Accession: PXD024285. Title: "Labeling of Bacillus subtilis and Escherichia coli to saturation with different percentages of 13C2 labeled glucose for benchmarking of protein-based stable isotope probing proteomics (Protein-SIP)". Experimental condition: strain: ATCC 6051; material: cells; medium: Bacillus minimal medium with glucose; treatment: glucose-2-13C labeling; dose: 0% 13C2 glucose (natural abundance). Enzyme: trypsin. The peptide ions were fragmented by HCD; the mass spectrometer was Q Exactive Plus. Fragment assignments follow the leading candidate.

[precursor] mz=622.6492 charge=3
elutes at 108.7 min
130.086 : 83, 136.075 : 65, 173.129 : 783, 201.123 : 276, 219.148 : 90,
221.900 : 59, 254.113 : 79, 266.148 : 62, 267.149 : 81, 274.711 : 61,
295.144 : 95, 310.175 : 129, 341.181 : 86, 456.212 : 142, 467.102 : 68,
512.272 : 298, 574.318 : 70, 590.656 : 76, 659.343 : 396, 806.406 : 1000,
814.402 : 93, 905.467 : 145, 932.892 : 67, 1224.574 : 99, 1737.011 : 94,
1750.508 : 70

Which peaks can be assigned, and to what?
130.086 is y1-NH3+ | 136.075 is imm Y | 173.129 is a2+ | 201.123 is b2+ | 267.149 is int(FF-CO) | 295.144 is int(FF) | 310.175 is y2+ | 341.181 is b4-H2O+ | 456.212 is int(PSVGD) | 512.272 is y4+ | 659.343 is y5+ | 806.406 is y6+ | 814.402 is b9+ | 905.467 is y7+ | 1224.574 is y10+

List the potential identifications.
#1 SIASPSVGDFVFFTTYK (99%)

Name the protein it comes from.
Probable peptidoglycan endopeptidase LytE (lytE, P54421, Bacillus subtilis), residues 275 to 291.

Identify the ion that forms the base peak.
The ion at m/z 806.406 is y6+, corresponding to the last 6 residues (FFTTYK), charge 1+.

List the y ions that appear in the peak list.
y2, y4, y5, y6, y7 and y10.

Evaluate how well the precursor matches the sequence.
That is an error of +0.6 ppm, since the calculated m/z is 622.6488.